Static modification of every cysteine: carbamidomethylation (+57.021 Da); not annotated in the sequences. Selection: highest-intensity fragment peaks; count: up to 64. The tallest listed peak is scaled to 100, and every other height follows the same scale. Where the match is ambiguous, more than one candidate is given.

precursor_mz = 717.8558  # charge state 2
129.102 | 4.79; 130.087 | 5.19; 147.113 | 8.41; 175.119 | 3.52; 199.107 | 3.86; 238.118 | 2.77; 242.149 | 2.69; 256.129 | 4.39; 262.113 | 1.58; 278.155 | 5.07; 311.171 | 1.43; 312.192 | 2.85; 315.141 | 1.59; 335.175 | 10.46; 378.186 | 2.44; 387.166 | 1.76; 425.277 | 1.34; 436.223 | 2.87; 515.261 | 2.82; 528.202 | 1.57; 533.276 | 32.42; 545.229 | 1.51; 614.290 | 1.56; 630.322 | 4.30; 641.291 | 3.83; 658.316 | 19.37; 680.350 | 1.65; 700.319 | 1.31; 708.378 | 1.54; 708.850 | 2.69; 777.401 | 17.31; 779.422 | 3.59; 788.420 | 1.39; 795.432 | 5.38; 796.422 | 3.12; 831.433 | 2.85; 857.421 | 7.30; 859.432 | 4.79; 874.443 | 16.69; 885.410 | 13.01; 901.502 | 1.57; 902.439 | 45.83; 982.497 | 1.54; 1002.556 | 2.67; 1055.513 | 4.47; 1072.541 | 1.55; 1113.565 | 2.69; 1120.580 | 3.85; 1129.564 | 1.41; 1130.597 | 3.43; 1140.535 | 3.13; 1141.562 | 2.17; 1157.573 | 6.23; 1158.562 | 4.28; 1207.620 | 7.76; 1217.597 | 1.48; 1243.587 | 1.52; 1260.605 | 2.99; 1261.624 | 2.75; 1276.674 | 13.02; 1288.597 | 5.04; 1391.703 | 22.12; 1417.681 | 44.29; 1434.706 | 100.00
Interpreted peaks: 147.113 (y1); 278.155 (y2); 335.175 (y3); 436.223 (y4); 533.276 (y5); 680.350 (y6); 777.401 (y7); 1120.580 (y10); 1276.674 (y11); 315.141 (b2); 545.229 (b4); 658.316 (b5); 378.186 (b6++); 902.439 (b7); 1157.573 (b10); 1288.597 (b11); 129.102 (y1-H2O); 130.087 (y1-NH3); 515.261 (y5-H2O); 630.322 (y11-NH3++); 528.202 (b4-NH3); 641.291 (b5-NH3); 885.410 (b7-NH3); 1140.535 (b10-NH3); 874.443 (a7); 1129.564 (a10); 1260.605 (a11); 708.850 (precursor-H2O++); 1434.706 (precursor); 199.107 (int. PT); 238.118 (int. PTG-H2O); 256.129 (int. PTG); 312.192 (int. TLP)
Potential peptides:
1. (carb)-DRETLPFPTGMK: 0.70
2. something unlisted: 0.30
Neutral mass: 1433.697 Da

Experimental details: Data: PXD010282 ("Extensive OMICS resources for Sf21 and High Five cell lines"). Species listed for the study: Spodoptera frugiperda and Trichoplusia ni. Proteins were digested with trypsin. The peak lists were processed by MaxQuant, which moves fragments of known charge to their 1+ m/z.